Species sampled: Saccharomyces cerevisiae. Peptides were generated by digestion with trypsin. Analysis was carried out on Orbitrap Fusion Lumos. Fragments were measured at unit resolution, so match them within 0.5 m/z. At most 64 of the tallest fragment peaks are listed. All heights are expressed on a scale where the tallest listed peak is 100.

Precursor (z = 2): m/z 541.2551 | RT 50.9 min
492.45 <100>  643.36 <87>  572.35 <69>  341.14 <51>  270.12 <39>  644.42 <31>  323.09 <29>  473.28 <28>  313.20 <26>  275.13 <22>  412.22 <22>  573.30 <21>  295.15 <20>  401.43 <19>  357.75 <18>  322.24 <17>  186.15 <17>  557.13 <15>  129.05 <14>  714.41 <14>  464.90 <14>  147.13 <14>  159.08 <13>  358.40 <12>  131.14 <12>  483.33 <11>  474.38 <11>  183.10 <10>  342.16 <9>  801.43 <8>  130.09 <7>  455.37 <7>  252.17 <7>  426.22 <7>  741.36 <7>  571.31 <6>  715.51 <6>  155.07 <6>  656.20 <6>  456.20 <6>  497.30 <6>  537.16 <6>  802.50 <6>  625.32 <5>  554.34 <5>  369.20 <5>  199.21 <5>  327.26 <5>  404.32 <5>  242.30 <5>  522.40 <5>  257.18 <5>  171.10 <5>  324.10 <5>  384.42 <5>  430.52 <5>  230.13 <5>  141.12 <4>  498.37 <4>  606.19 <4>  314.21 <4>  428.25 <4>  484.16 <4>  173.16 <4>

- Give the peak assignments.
  y1 +K	147.13
y2 +K	275.13
y3 +E	404.32
y4 +S[+79.9663]	571.31
y6 +AV	741.36
b2 +[-17.0265]-QA	183.10
b3 +S	270.12
b4 +A	341.14
b5 +A	412.22
y1-H2O	129.05
y2-H2O	257.18
y4-H3PO4	473.28
y5-H3PO4	572.35
y6-H3PO4	643.36
y6-H3PO4²⁺	322.24
y7-H3PO4	714.41
y7-H3PO4²⁺	357.75
y8-H3PO4	801.43
y8-H3PO4²⁺	401.43
b3-H2O	252.17
b4-H2O	323.09
a2	155.07
a4	313.20
prec-H3PO4²⁺	492.45
y4-H3PO4 M+1	474.38
y5-H3PO4 M+1	573.30
y6-H3PO4 M+1	644.42
y7-H3PO4 M+1	715.51

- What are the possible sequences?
  * [-17.0265]-QASAAVS[+79.9663]EKK (prob. 99%)

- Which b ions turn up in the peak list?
  b2, b3, b4 and b5.

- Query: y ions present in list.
  y1, y2, y3, y4 and y6.